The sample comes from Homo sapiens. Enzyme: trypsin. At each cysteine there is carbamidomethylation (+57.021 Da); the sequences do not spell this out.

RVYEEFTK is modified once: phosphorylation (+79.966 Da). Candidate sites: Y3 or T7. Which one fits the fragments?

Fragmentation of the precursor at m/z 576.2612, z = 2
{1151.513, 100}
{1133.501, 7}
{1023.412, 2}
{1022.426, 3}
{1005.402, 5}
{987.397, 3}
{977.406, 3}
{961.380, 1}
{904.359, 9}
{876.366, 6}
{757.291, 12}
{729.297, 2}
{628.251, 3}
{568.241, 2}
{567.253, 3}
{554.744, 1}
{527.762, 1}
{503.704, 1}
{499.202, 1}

Checked against b4 at 628.251, b5 at 757.291 and b6 at 904.359: Y3 fits, no fit for T7. Modification site Y3, peptide RVY(+79.97)EEFTK.

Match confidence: 99%
Matched peaks:
| m/z | ion |
|---|---|
| 499.202 | b3 |
| 567.253 | precursor-H2O(2+) |
| 628.251 | b4 |
| 729.297 | a5 |
| 757.291 | b5 |
| 876.366 | a6 |
| 904.359 | b6 |
| 977.406 | y7-H2O |
| 987.397 | b7-H2O |
| 1005.402 | b7 |
| 1151.513 | precursor |